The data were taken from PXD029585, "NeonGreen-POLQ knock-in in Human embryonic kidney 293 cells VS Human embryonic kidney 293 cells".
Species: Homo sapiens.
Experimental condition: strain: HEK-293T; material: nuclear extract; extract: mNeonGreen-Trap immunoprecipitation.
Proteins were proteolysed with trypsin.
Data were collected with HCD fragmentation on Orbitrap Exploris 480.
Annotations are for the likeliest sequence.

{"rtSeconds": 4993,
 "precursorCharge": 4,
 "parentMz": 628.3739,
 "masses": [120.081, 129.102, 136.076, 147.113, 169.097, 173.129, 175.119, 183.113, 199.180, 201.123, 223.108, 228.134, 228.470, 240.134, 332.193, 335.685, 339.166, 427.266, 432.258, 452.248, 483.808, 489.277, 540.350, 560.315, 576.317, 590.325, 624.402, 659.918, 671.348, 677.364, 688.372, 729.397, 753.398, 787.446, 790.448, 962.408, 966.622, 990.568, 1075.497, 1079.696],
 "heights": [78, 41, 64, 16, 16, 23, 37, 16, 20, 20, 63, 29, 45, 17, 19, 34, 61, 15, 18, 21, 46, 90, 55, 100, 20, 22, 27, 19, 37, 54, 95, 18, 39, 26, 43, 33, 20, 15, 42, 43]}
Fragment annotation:
ion	m/z
y1 +K	147.113
y3 +NA	332.193
y5 +ML	576.317
y6 +T	677.364
y7 +I	790.448
y9 +SL	990.568
b8(2+)	427.266
b9(2+) +I	483.808
b10 +I	1079.696
b10(2+)	540.350
b12(2+) +PA	624.402
b13(2+) +A	659.918
y1-H2O	129.102
y2-NH3	201.123
b2-NH3	169.097
internal PAA	240.134
What it could be:
1) KGSRTPIIIIPAATTSLITMLNAK: high
PTMs: none
Chemical formula: C112H200N30O32S
Intensity explained: 31%
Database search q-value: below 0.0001
Protein's organism: Homo sapiens
Residues the ladder does not order: K1-I8, P11-A12, S16-L17, M20-L21, N22-A23